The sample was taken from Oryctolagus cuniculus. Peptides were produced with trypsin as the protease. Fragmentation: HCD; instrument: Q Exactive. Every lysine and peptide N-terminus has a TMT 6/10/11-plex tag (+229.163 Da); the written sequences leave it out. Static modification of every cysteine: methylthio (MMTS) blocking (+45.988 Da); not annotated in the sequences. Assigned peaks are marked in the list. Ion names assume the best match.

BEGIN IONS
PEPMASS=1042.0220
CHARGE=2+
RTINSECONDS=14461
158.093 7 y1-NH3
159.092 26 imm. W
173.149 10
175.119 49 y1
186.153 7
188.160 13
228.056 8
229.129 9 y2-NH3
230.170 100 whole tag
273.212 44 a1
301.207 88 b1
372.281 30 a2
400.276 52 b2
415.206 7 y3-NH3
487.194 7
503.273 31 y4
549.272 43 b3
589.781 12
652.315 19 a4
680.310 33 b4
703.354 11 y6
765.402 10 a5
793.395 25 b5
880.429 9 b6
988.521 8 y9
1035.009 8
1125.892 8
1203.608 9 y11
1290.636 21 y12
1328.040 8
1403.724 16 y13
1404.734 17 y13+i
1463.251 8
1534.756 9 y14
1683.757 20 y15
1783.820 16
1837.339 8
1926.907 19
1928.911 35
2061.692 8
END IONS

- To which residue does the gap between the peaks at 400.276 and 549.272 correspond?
  Delta = 148.996; match: cysteine (C) with methylthio (MMTS) blocking (residue mass 148.997).

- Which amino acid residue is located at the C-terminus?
  Arginine [R].

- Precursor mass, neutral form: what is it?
  Computed: 2082.029 Da. Method: (m/z − 1.00728) × 2.

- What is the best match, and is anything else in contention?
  {"AVCMLSNTTAIAEAWAR": "99%"}

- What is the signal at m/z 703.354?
  It is y6 at m/z 703.354: the last 6 residues (AEAWAR), charge 1+.

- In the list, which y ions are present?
  y1, y4, y6, y9, y11, y12, y13, y14 and y15.

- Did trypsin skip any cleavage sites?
  None present.